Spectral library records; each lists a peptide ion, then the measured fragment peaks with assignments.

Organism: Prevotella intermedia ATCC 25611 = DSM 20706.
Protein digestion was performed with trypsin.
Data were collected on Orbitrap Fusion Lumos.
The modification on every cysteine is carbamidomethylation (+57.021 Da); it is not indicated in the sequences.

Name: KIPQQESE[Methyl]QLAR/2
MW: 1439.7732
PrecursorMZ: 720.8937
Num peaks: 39
115.086 24
129.102 289
175.119 42 y1
178.246 13
197.165 39
198.124 42 int(PQ-CO)
214.191 12 a2
224.176 25 b2-H2O
226.119 220 int(PQ)
240.098 16
242.186 43 b2
246.156 34 y2
354.177 59 int(PQQ)
359.240 31 y3
483.220 30 int(PQQE)
487.299 34 y4
534.260 16
542.773 84 y9-H2O²⁺
551.778 34 y9²⁺
582.787 23
583.281 24
591.299 20 y10-H2O²⁺
591.792 176 y10-NH3²⁺
600.305 999 y10²⁺
630.357 34 y5
656.847 49 y11²⁺
717.389 135 y6
841.368 17
846.432 154 y7
954.452 12
956.479 20 y8-H2O
957.466 42 y8-NH3
974.490 408 y8
1084.540 12 y9-H2O
1085.523 41 y9-NH3
1102.548 87 y9
1182.574 21 y10-NH3
1199.601 577 y10
1312.682 25 y11
Probability correct: 90%

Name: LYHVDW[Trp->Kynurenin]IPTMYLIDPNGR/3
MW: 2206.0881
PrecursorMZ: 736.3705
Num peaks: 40
110.071 52 imm. H
115.087 43
136.076 168 imm. Y
146.059 41
171.113 47 int(PT-CO)
175.119 41 y1
178.246 210
181.097 54 int(PT-H2O)
183.149 213 int(IP-CO)
199.108 96 int(PT)
211.145 59 int(IP)
249.160 78 a2
271.901 44
272.172 71
300.991 43
312.139 42
349.001 48
369.191 55
377.885 40
381.937 44
409.695 51 b6²⁺
414.215 130 b3
426.210 80 y4-NH3
443.237 999 y4
513.283 62 b4
558.265 216 y5
628.310 48 b5
645.334 127
671.347 357 y6
784.432 203 y7
816.395 53
818.385 161 b6
931.470 324 b7
947.494 299 y8
975.396 47
981.907 54
999.914 111
1078.533 84 y9
1079.541 85 y9 isotope
1260.607 54 b10
Probability correct: 90%

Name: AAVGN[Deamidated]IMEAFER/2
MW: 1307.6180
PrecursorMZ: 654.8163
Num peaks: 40
110.071 55
115.086 90 a2
120.080 87 imm. F
129.102 82
136.075 78
143.081 192 b2
143.117 59 int(AV-CO)
171.113 56 int(AV)
175.118 124 y1
197.128 125
201.087 47 int(EA)
201.123 117
204.133 49
242.149 106 b3
245.164 197
258.145 99
272.123 46 int(VGN[Deamidated])
273.159 148
300.155 69
323.182 49
341.193 334
357.214 75
451.231 71 y3
452.204 119
499.285 50
522.267 202 y4
637.321 48
638.305 52
651.309 282 y5
781.392 48
782.349 838 y6
822.388 90
895.434 280 y7
983.457 66
993.439 45 y8-NH3
1010.461 306 y8
1049.475 57 y9-H2O
1066.497 107
1067.483 999 y9
1166.551 135 y10
Probability correct: 98%